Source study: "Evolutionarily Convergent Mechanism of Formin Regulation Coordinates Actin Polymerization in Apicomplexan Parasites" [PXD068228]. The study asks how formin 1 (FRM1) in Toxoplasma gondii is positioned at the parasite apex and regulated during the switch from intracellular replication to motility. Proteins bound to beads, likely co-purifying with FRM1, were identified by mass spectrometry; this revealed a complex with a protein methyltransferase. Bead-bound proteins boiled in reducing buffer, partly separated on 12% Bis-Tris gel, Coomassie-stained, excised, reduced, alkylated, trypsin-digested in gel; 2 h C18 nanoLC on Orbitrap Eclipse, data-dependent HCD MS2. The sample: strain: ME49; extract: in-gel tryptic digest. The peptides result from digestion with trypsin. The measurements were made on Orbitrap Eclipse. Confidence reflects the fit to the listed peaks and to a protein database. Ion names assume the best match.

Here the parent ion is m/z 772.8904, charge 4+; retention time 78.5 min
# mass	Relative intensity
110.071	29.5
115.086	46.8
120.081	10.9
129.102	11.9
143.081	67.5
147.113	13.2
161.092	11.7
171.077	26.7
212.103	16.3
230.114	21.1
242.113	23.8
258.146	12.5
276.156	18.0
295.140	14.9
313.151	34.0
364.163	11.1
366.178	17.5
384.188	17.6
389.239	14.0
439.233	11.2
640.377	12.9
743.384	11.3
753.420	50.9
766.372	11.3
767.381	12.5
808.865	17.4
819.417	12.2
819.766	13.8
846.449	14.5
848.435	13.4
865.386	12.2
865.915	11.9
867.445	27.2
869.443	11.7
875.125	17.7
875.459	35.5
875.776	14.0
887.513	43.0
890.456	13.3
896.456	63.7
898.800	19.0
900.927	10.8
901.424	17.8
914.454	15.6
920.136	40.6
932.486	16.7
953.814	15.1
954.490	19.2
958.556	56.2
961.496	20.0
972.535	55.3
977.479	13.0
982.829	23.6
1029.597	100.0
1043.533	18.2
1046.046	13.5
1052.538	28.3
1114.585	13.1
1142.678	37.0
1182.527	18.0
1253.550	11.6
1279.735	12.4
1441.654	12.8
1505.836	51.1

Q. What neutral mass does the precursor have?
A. 3087.532 Da. Working: subtract the proton mass 1.00728 from the m/z, then multiply by 4.

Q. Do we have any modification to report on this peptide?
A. Yes. What should be reported: oxidation on M12.

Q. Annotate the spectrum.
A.
- imm. H, 110.071
- a2+, 115.086
- y1-H2O+, 129.102
- b2+, 143.081
- y1+, 147.113
- b3-H2O+, 212.103
- b3+, 230.114
- y2-H2O+, 258.146
- y2+, 276.156
- b4-H2O+, 313.151
- int PEH, 364.163
- int VEH, 366.178
- b5-H2O+, 384.188
- y3+, 389.239
- int PQNV, 439.233
- y12++, 640.377
- y20+++, 743.384
- y14++, 753.420
- y22+++, 819.417
- y23+++, 848.435
- y24+++, 867.445
- y8+, 887.513
- y25+++, 896.456
- y26+++, 920.136
- y27+++, 953.814
- y9+, 958.556
- y18++, 972.535
- y28+++, 982.829
- y10+, 1029.597
- y19++, 1046.046
- y20++, 1114.585
- y11+, 1142.678
- y12+, 1279.735
- y14+, 1505.836

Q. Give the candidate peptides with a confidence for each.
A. AASTASGSVEHM[+15.9949]PQNVPEHLAALGTNLLEK (confident, 99%)

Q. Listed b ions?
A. b2 and b3.

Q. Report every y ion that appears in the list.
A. y1, y2, y3, y8, y9, y10, y11, y12, y14, y18, y19, y20, y22, y23, y24, y25, y26, y27 and y28.

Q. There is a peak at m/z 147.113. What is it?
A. m/z 147.113 is y1+: the last residue (K), charge 1+.

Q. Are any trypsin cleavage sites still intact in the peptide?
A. The peptide contains none.